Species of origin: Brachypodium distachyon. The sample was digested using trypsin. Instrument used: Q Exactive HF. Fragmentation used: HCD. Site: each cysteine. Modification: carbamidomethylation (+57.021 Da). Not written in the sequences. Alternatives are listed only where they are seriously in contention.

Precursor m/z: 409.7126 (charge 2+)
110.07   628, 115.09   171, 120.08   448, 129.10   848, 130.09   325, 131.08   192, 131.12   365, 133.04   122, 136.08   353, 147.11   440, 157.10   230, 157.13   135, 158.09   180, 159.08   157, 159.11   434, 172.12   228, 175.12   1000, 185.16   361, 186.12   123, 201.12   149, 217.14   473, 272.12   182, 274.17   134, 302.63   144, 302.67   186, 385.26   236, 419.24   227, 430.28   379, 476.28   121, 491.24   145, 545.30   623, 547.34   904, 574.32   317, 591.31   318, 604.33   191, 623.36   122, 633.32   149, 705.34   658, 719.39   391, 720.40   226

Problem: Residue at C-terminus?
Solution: Arginine [R].

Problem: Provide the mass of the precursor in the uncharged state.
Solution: 817.411 Da. Working: subtract the proton mass 1.00728 from the m/z, then multiply by 2.

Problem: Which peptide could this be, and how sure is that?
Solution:
- ICDLAAR: 0.99

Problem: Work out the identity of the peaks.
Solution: y1 = 175.12; y6 = 705.34; y5 = 545.30; y4 = 430.28; y1-17 = 158.09; imm. C(cam) = 133.04

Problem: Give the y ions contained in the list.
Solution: y1, y4, y5 and y6.